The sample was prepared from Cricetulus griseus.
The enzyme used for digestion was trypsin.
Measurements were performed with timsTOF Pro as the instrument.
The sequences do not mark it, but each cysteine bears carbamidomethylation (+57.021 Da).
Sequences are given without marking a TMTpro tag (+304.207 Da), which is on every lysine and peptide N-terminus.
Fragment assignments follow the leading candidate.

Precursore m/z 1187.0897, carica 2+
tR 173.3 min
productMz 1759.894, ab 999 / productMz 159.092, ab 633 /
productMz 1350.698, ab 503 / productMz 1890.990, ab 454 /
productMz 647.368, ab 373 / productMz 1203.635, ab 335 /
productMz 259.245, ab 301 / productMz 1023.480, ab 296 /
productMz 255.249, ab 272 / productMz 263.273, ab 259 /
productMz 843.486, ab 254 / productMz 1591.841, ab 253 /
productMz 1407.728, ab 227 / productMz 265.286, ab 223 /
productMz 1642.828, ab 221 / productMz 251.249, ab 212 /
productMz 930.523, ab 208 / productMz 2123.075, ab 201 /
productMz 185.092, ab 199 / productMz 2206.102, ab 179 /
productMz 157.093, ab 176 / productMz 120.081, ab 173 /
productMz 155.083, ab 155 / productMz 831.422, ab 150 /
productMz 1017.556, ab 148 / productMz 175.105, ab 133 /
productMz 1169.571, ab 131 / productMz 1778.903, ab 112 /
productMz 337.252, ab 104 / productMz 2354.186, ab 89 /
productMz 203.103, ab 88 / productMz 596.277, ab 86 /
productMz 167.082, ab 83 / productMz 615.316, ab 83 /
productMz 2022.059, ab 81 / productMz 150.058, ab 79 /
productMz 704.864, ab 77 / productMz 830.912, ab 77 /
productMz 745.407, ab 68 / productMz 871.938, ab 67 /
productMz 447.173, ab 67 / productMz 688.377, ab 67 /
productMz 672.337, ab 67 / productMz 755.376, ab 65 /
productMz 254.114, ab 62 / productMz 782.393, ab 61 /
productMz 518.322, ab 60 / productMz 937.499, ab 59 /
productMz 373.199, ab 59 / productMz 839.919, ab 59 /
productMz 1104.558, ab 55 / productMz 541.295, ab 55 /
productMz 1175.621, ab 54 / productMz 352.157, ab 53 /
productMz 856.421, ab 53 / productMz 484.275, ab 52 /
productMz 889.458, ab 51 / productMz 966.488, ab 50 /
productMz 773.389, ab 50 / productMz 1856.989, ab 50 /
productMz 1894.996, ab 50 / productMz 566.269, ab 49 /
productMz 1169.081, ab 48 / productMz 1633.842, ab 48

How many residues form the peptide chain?
Length: 19 residues.

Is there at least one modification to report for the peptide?
No modification to report.

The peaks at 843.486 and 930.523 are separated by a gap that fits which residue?
That is a gap of 87.037, so it matches serine (S) (residue mass 87.032).

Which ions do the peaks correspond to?
150.058 (y(1) +M) | 352.157 (y(3) +TT) | 596.277 (y(5) +LM) | 782.393 (y(7) +SV) | 1023.480 (y(10) +GPS) | 518.322 (b(2) +NV) | 647.368 (b(3) +E) | 843.486 (b(5) +PV) | 930.523 (b(6) +S) | 1017.556 (b(7) +S) | 1203.635 (b(8) +W) | 1350.698 (b(9) +F) | 1407.728 (b(10) +G) | 1890.990 (b(15)) | 2022.059 (b(16) +M) | 2123.075 (b(17) +T) | 1759.894 (b(14)-H2O) | 2206.102 (b(18)-H2O) | 155.083 (internal-GP) | 167.082 (internal-PS-H2O) | 185.092 (internal-PS) | 203.103 (internal-TT) | 484.275 (internal-PSSVL) | 615.316 (internal-PSSVLM) | 120.081 (imm. F) | 159.092 (imm. W)

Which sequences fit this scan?
NVEPVSSWFGPSSVLMTTM
Certainty: very strong

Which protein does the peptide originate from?
Thioredoxin-related transmembrane protein 1 (Tmx1, G3ILB1), residues 134 to 152.